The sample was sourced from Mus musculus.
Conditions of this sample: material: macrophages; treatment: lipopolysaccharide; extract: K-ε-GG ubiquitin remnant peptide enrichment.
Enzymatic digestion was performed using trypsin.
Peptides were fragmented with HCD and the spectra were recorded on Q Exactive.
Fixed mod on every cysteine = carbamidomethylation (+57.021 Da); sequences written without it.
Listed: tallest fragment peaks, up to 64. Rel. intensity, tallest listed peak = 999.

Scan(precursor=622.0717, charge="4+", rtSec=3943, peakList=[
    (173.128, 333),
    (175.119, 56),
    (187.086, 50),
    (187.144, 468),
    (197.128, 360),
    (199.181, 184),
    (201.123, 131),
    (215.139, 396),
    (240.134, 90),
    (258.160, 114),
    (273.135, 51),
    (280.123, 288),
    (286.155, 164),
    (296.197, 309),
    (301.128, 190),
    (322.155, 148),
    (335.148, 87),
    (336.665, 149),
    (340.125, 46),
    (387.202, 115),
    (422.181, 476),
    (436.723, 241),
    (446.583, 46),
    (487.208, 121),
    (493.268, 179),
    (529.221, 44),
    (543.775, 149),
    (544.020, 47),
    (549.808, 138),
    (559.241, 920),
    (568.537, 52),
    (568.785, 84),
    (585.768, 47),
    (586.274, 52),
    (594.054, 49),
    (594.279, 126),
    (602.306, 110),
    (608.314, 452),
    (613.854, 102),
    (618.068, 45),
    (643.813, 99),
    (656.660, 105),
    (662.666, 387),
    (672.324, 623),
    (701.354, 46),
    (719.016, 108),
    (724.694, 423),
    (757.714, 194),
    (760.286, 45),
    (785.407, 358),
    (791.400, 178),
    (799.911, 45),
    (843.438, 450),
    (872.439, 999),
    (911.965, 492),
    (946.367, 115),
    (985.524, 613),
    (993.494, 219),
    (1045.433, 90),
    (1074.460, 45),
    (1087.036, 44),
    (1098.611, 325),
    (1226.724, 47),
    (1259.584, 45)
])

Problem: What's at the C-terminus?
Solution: That is arginine (R).

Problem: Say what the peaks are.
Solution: 173.128: internal-TV-CO, 175.119: y1+, 187.086: y4+++, 187.144: a2+, 197.128: b2-H2O+, 201.123: internal-TV, 215.139: b2+, 258.160: internal-VW-CO, 273.135: internal-YH-CO, 280.123: y4++, 286.155: internal-VW, 296.197: b3-H2O+, 301.128: internal-YH, 335.148: y2+, 336.665: y5++, 340.125: internal-HSD, 387.202: internal-TVW, 422.181: y3+, 436.723: y7++, 487.208: internal-WYH, 493.268: y8++, 543.775: y17++++, 549.808: y9++, 559.241: y4+, 568.537: y18++++, 568.785: y18++++ M+1, 586.274: internal-VWYH, 608.314: y15+++, 613.854: y10++, 662.666: y16+++, 672.324: y5+, 724.694: y17+++, 757.714: y18+++, 785.407: y6+, 791.400: y19+++, 799.911: y13++, 843.438: y14++, 872.439: y7+, 911.965: y15++, 985.524: y8+, 993.494: y16++, 1098.611: y9+, 1259.584: b10+

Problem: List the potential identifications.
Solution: LTVWYHSDEQKLISIIHSCR (99%)